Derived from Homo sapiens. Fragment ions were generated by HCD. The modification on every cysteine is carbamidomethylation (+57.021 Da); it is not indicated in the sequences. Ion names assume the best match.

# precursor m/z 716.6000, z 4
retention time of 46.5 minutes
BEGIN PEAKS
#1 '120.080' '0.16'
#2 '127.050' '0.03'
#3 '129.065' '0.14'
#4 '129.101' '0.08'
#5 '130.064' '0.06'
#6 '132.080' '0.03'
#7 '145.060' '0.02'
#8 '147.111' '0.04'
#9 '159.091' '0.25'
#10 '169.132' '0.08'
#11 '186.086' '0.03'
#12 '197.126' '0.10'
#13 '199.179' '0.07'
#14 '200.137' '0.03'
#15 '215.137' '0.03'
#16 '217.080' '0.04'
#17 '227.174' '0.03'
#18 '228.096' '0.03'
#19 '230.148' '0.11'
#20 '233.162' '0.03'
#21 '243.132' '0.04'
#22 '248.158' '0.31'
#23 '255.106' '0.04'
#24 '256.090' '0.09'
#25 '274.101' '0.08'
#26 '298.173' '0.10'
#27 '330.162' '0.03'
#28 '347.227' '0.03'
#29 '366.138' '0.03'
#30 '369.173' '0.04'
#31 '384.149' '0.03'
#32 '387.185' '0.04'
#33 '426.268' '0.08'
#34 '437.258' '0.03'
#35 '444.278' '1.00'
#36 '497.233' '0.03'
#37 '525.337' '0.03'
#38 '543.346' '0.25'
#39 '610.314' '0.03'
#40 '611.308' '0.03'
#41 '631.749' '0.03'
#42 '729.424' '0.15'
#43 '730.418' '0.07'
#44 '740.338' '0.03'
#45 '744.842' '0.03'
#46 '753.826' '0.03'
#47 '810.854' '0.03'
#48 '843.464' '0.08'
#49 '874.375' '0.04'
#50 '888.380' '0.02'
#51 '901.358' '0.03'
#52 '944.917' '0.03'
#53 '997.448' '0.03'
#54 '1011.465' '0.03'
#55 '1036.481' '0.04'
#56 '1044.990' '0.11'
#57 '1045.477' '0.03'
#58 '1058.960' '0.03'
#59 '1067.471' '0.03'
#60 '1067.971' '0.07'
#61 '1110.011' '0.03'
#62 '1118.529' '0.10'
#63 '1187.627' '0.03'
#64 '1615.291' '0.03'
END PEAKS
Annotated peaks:
* 120.080 = imm. F
* 127.050 = internal-GS-H2O
* 129.065 = b2
* 129.101 = y1-H2O
* 145.060 = internal-GS
* 147.111 = y1
* 159.091 = imm. W
* 169.132 = internal-VP-CO
* 186.086 = b3
* 197.126 = internal-VP
* 199.179 = internal-LI-CO
* 215.137 = internal-EL-CO
* 217.080 = internal-SE
* 227.174 = internal-LI
* 230.148 = y2-H2O
* 243.132 = internal-EL
* 248.158 = y2
* 255.106 = b4-H2O
* 256.090 = internal-GSE-H2O
* 274.101 = internal-GSE
* 298.173 = internal-PVT
* 330.162 = internal-SEL
* 347.227 = y3
* 384.149 = b5-H2O
* 387.185 = internal-GSEL
* 426.268 = y4-H2O
* 444.278 = y4
* 497.233 = b6-H2O
* 525.337 = y5-H2O
* 543.346 = y5
* 610.314 = b7-H2O
* 729.424 = y6
* 843.464 = y7
* 944.917 = b19-H2O²⁺
* 1058.960 = b21-NH3²⁺
* 1067.471 = b21²⁺
* 1067.971 = b21²⁺ iso1
* 1187.627 = y11
Proposed sequence: GAGSELIFGGYDHSHFSGSLNWVPVTK at M+1 (prob. 85%); or something unlisted (prob. 15%)
Mods: none | Intensity explained: 79% | Bond coverage: 10 of 26 | Protein match: Cathepsin E (CTSE, P14091) | Observed mass: 2862.371 Da (M+1 peak) | Order taken from the database: G1-A2, S4-F16, S17-L20